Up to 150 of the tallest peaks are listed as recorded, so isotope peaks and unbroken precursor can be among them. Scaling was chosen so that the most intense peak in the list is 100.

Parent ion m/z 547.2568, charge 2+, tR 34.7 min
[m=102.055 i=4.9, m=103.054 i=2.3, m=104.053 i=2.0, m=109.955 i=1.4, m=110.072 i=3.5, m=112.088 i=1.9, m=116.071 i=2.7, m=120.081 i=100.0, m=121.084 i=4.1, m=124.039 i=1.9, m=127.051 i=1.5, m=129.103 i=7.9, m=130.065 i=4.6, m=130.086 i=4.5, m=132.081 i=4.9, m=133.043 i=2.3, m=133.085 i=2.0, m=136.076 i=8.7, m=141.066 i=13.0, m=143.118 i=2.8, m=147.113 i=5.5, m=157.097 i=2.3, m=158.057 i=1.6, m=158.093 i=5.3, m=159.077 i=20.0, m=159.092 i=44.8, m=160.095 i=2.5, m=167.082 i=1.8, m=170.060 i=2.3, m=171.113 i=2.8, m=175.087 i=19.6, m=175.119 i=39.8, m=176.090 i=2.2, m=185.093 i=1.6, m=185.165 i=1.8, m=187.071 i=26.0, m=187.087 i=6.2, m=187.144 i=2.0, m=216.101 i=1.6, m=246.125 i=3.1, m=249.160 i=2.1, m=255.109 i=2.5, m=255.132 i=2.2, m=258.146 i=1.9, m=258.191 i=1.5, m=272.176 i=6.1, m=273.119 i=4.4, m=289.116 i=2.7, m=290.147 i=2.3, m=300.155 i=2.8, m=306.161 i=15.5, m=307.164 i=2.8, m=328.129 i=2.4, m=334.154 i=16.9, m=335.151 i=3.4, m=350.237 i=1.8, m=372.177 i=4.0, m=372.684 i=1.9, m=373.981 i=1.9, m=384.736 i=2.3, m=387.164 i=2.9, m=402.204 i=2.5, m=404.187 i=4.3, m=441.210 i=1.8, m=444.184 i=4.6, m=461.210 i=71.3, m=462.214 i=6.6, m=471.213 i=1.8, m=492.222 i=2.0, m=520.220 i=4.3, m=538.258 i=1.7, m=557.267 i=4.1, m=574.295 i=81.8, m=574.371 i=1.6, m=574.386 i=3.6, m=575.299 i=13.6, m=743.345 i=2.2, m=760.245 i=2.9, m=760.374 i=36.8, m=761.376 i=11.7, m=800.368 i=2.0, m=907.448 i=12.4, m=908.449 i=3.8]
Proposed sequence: GEFWLGNDR, very strong
PTMs: none; Calculated monoisotopic mass: 1092.4989 Da; Precursor mass error: +0.2 ppm; Bond coverage: 7 of 8; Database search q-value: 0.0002; Source protein: Fibroleukin (FGL2, B5X3Z5); Position in protein: 328-336; Taxon: Salmo salar; Order not fixed by the main ion series: G1-E2
Interpreted peaks:
imm E 102.055
imm R-NH3 112.088
imm F 120.081
imm F isotope 121.084
internal LG-CO 143.118
y1-NH3 158.093
a2 159.077
imm W 159.092
imm W isotope 160.095
internal LG 171.113
y1 175.119
b2 187.071
y2-NH3 273.119
y2 290.147
internal FW-CO 306.161
internal FW-CO isotope 307.164
internal FW 334.154
y6-NH3++ 372.177
y3-NH3 387.164
y3 404.187
y4-NH3 444.184
y4 461.210
y4 isotope 462.214
a4 492.222
b4 520.220
y5-NH3 557.267
y5 574.295
y5 isotope 575.299
y6-NH3 743.345
y6 760.374
y6 isotope 761.376
y7 907.448
y7 isotope 908.449

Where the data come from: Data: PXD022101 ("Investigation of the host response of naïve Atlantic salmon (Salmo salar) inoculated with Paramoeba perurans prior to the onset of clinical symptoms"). Species: Salmo salar. Sample details: material: blood serum. Protein digestion was performed with trypsin. Instrument = Q Exactive; fragmentation = HCD.